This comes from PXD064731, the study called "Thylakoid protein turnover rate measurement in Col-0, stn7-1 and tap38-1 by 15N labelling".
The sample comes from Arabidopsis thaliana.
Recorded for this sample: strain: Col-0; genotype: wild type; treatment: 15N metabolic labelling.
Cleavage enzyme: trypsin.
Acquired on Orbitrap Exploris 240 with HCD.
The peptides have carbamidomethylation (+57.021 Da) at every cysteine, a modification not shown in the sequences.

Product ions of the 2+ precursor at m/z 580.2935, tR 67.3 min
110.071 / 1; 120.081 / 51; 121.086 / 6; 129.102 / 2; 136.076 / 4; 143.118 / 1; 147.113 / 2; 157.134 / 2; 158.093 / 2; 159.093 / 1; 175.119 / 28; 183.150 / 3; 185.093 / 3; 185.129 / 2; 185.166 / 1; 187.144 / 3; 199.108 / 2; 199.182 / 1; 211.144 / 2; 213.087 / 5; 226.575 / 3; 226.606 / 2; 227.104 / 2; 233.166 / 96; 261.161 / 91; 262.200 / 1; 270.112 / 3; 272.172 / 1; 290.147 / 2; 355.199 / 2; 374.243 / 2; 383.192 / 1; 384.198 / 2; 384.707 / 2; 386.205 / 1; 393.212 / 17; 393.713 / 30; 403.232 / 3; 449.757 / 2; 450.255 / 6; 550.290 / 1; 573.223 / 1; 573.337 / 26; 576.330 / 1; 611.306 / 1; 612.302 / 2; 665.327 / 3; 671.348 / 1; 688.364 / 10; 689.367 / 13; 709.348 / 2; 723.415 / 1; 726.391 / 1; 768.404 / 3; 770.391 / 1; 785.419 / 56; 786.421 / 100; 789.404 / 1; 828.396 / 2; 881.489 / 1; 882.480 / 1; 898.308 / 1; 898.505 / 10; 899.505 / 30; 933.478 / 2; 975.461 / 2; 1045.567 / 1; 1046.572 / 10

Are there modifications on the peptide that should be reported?
None.

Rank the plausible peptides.
LAFYDFLDR
Match probability: 99%

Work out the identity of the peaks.
175.12 = y1; 290.15 = y2; 403.23 = y3; 665.33 = y5; 828.40 = y6; 975.46 = y7; 185.13 = b2; 158.09 = y1-NH3; 386.21 = y3-NH3; 157.13 = a2; 120.08 = F immonium; 136.08 = Y immonium; 121.09 = F immonium isotope
Probable co-eluting peptide: IFLPDGLLDR, charge 2, m/z 579.83; its peaks: 261.16 = b2; 374.24 = b3; 573.34 = y5; 688.36 = y6; 785.42 = y7; 898.51 = y8; 1045.57 = y9